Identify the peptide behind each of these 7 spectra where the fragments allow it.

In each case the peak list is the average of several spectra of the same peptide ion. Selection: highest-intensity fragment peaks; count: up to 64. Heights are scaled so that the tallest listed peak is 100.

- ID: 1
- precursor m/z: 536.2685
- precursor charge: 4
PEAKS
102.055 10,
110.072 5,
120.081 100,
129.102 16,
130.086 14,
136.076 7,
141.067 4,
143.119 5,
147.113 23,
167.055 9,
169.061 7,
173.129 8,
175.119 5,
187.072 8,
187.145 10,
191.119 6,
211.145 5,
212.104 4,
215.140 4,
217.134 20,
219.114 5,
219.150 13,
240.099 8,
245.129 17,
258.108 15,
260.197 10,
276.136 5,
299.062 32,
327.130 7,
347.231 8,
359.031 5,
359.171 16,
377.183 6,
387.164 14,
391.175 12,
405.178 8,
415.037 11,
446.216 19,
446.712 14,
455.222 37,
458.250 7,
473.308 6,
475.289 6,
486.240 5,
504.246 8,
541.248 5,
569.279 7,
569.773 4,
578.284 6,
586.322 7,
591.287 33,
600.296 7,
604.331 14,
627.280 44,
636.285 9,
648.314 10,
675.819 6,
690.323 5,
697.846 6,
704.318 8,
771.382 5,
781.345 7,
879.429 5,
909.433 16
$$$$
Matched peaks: a1 (102.055), Imm-F (120.081), y1-H2O (129.102), y1-NH3 (130.086), y1 (147.113), b2-H2O (169.061), b2 (187.072), internal TL-CO (187.145), internal AF-CO (191.119), internal TL (215.140), internal PF-CO (217.134), internal AF (219.114), b3-H2O (240.099), internal PF (245.129), b3 (258.108), y2 (260.197), internal GAF (276.136), internal GDPG (327.130), y3 (347.231), a4 (377.183), b4-H2O (387.164), b4 (405.178), y8-H2O++ (446.216), y8-NH3++ (446.712), y8++ (455.222), y4-NH3 (458.250), y4 (475.289), b5-H2O (486.240), b5 (504.246), y10++ (541.248), y12++ (648.314), y13++ (697.846), y14++ (771.382), y8 (909.433)
Interpretation: EGAFVPFVTLGDPGIEQSLK plus a potassium ion in place of a proton (+37.956 Da), site not determined (0.99)
Protein: Tryptophan synthase alpha chain (trpA, P0A877)
Position in protein: 16-35

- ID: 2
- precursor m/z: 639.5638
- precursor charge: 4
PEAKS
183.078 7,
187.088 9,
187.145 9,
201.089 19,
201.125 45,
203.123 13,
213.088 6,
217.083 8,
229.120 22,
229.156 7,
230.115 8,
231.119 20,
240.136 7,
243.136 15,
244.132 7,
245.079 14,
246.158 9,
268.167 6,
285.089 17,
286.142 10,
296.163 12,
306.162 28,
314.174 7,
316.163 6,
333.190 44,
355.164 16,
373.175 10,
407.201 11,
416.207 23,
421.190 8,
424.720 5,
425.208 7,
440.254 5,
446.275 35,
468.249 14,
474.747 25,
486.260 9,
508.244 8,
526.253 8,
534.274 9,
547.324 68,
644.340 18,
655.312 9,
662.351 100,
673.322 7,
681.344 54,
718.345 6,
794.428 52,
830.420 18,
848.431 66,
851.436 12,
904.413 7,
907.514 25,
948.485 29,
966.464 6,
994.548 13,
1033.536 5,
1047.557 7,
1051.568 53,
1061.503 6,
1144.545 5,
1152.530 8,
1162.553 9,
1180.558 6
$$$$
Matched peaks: b2-H2O (183.078), b2 (201.089), internal LS (201.125), internal DT (217.083), internal ID (229.120), internal LE (243.136), internal DE (245.079), y2 (246.158), b3-H2O (296.163), b3 (314.174), y3-NH3 (316.163), y3 (333.190), y7-NH3++ (416.207), y7++ (424.720), b4-H2O (425.208), y4 (446.275), b5-H2O (526.253), y5 (547.324), y6-H2O (644.340), y6 (662.351), b6-H2O (673.322), y7-H2O (830.420), y7 (848.431), b9-H2O (1061.503), b10-H2O (1162.553), b10 (1180.558)
Interpretation: EALETFMKETIDEGLWDTLSAR (0.90)
Mods: none
Calculated monoisotopic mass: 2554.2261 Da
Bonds covered: 9 of 21
Protein: Glucose-6-phosphate 1-dehydrogenase (zwf, P0AC53)
Position in protein: 64-85

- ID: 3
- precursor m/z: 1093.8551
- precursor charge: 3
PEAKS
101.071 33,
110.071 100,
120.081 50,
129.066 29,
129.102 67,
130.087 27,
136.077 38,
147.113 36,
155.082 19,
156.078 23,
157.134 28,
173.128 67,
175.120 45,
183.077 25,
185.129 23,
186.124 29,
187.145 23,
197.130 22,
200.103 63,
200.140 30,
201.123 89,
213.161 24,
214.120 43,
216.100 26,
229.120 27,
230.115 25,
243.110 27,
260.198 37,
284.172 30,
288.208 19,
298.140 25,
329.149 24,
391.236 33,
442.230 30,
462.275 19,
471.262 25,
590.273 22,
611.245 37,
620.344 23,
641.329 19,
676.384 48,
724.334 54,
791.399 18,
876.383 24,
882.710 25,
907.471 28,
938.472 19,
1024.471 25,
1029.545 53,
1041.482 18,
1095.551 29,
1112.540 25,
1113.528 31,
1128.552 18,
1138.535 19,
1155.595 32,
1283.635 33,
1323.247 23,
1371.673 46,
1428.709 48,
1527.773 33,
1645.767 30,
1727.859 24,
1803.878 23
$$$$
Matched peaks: Imm-Q (101.071), Imm-H (110.071), Imm-F (120.081), y1-H2O (129.102), y1-NH3 (130.087), y1 (147.113), b2-H2O (183.077), internal SGA (216.100), internal SAA (230.115), y2 (260.198), internal NVD (329.149), y3 (391.236), internal NVDL (442.230), y4 (462.275), b6 (611.245), y6 (620.344), b7 (724.334), y16-NH3++ (791.399), y9 (907.471), b10 (1041.482), b11 (1112.540), b11 13C (1113.528), y11-NH3 (1138.535), y11 (1155.595), y13 (1283.635)
Interpretation: EAEGSHIM[Oxidation]LGAQNVDLN[Deamidated]LSGAFTGETSAAMLK (0.45); EAEGSHIM[Oxidation]LGAQN[Deamidated]VDLNLSGAFTGETSAAMLK (0.45)
Positional isomers that this scan does not fully resolve.
Protein: Triosephosphate isomerase (tpiA, P0A858)
Position in protein: 53-84

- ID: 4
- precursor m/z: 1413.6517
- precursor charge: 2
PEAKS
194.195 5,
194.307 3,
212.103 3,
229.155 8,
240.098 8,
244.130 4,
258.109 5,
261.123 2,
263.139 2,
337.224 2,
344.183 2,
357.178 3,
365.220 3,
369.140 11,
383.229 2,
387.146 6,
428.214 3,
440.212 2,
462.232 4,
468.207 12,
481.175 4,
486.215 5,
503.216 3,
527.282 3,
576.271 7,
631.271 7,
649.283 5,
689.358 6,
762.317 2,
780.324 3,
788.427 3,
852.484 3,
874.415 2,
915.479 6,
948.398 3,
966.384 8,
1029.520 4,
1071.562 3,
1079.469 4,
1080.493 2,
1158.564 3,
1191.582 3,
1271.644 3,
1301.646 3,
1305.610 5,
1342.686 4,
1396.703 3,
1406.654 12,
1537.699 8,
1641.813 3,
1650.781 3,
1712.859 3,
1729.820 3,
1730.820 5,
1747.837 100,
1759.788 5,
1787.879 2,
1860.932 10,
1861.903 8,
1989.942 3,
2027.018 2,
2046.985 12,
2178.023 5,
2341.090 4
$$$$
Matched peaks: a2 (212.103), b2 (240.098), internal QE (258.109), internal VY (263.139), internal QEV (357.178), b3 (369.140), a4 (440.212), y4 (462.232), b4 (468.207), internal YMGE (481.175), y5 (576.271), b5 (631.271), y6 (689.358), b6 (762.317), y7 (788.427), y16-H2O++ (874.415), y11-NH3 (1191.582), y12-H2O (1305.610), y13-H2O (1406.654), y14-H2O (1537.699), y15-H2O (1650.781), y16-H2O (1747.837), y17-H2O (1860.932), y17-NH3 (1861.903), y18-H2O (1989.942), y19-H2O (2046.985), y20-H2O (2178.023), y21-H2O (2341.090)
Interpretation: E[Glu->pyro-Glu]QEVYMGEIPLMTDN[Deamidated]GTFVINGTER (0.90)
Mods: cyclisation to pyroglutamate on E1 and deamidation on N15
Calculated monoisotopic mass: 2825.2888 Da
Bonds covered: 9 of 24
Protein: DNA-directed RNA polymerase subunit beta (rpoB, P0A8V2)
Position in protein: 119-143

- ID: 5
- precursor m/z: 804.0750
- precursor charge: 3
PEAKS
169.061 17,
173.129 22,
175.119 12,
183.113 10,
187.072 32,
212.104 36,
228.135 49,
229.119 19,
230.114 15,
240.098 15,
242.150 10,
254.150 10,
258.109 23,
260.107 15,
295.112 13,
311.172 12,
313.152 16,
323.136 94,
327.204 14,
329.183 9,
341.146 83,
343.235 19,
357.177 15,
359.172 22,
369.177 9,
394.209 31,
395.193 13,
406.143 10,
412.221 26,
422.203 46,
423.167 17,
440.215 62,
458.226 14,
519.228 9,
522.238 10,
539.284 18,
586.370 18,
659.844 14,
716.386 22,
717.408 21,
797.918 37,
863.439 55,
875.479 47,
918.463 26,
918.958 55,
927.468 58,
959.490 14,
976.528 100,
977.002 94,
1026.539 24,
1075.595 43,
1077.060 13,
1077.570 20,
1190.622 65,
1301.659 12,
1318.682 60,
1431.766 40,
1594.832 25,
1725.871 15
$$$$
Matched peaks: b2-H2O (169.061), b2 (187.072), internal VQ (228.135), a3 (230.114), b3-H2O (240.098), internal LQ (242.150), b3 (258.109), internal QM (260.107), internal MY (295.112), internal VVQ (327.204), internal GATV (329.183), b4-H2O (341.146), y3 (343.235), internal LQD (357.177), internal VQM (359.172), y7-NH3++ (394.209), internal QMY (423.167), b5-H2O (440.215), b5 (458.226), internal VQMY (522.238), b6-H2O (539.284), y5 (586.370), y12++ (659.844), y13++ (716.386), y6 (717.408), y14++ (797.918), y15++ (863.439), y8 (875.479), y16-H2O++ (918.463), y16-NH3++ (918.958), y16++ (927.468), y9 (976.528), y17++ (977.002), y18++ (1026.539), y10 (1075.595), y19++ (1077.060), y19++ 13C (1077.570), y11 (1190.622), y12-NH3 (1301.659), y12 (1318.682), y13 (1431.766), y14 (1594.832), y15 (1725.871)
Interpretation: EGATVVQMYLQDVTASMSRPVK (0.99)
Mods: none
Calculated monoisotopic mass: 2409.2032 Da
Bonds covered: 16 of 21
Protein: Periplasmic beta-glucosidase (bglX, P33363)
Position in protein: 682-703

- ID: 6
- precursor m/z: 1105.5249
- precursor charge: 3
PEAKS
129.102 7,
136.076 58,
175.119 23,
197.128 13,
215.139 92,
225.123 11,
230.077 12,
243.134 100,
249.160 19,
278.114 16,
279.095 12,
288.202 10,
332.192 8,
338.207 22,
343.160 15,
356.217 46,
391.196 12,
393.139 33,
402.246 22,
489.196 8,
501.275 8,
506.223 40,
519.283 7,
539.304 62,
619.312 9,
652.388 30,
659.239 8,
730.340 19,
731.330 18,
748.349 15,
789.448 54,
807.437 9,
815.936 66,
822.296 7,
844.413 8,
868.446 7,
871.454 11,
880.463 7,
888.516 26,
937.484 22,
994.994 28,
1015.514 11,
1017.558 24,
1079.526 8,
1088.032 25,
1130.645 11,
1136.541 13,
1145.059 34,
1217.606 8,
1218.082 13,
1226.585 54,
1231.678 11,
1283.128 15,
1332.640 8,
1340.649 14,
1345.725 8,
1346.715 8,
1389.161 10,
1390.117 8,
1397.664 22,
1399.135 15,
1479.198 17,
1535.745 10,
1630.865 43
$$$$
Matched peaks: Imm-Y (136.076), y1 (175.119), a2 (215.139), b2-H2O (225.123), internal DN (230.077), b2 (243.134), internal YN[Deamidated] (279.095), y2 (288.202), b3-H2O (338.207), b3 (356.217), y3 (402.246), b4-H2O (501.275), b4 (519.283), y4 (539.304), y5 (652.388), b6-H2O (731.330), y6 (789.448), y14++ (815.936), b7-H2O (844.413), y15-H2O++ (871.454), y15++ (880.463), y7 (888.516), y16++ (937.484), y17++ (994.994), y8 (1017.558), y18-NH3++ (1079.526), y18++ (1088.032), y9 (1130.645), y19-H2O++ (1136.541), y20-H2O++ (1218.082), y11 (1345.725), y11 13C (1346.715), y14 (1630.865)
Interpretation: EILYN[Deamidated]DIYN[Deamidated]WDNEPSTNTLEVHIHNLR (0.95)
Mods: deamidation on N5 and deamidation on N9
Calculated monoisotopic mass: 3313.5528 Da
Bonds covered: 18 of 26
Protein: Transcriptional regulatory protein BasR (basR, P30843)
Position in protein: 172-198

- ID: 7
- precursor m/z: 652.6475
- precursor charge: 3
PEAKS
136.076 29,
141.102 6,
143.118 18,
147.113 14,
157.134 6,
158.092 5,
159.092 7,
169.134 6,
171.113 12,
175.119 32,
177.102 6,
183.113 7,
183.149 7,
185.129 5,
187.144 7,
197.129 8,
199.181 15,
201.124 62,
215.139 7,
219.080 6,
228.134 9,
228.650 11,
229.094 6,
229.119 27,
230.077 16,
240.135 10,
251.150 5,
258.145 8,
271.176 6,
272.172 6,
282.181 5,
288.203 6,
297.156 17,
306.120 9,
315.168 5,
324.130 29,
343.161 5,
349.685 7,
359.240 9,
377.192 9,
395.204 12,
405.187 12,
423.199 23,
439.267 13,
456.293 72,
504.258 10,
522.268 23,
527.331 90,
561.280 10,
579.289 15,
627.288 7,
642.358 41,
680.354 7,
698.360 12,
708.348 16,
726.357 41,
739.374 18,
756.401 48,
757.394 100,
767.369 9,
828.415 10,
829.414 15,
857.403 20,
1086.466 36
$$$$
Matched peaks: internal GI-CO (143.118), internal AL-CO (157.134), y1-NH3 (158.092), internal GI (171.113), y1 (175.119), internal AL (185.129), internal IN[Deamidated]-CO (201.124), y4++ (228.650), internal IN[Deamidated] (229.119), internal GDG (230.077), internal APA (240.135), y2-NH3 (271.176), internal PAL (282.181), y2 (288.203), b3-H2O (306.120), b3 (324.130), internal GDGI (343.161), y3 (359.240), a4 (395.204), b4-H2O (405.187), b4 (423.199), y4-NH3 (439.267), y4 (456.293), b5-H2O (504.258), b5 (522.268), y5 (527.331), b6-H2O (561.280), b6 (579.289), y6 (642.358), a7 (698.360), b7-H2O (708.348), b7 (726.357), y7-H2O (739.374), y15++ (767.369), a8 (829.414), b8 (857.403), b11 (1086.466)
Interpretation: EGHVVGFMGDGIN[Deamidated]DAPALR (0.99)
Mods: deamidation on N13
Calculated monoisotopic mass: 1954.9207 Da
Bonds covered: 13 of 18
Protein: Magnesium-transporting ATPase, P-type 1 (mgtA, P0ABB8)
Position in protein: 632-650

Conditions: The sample comes from Escherichia coli. Spectra were acquired by HCD fragmentation.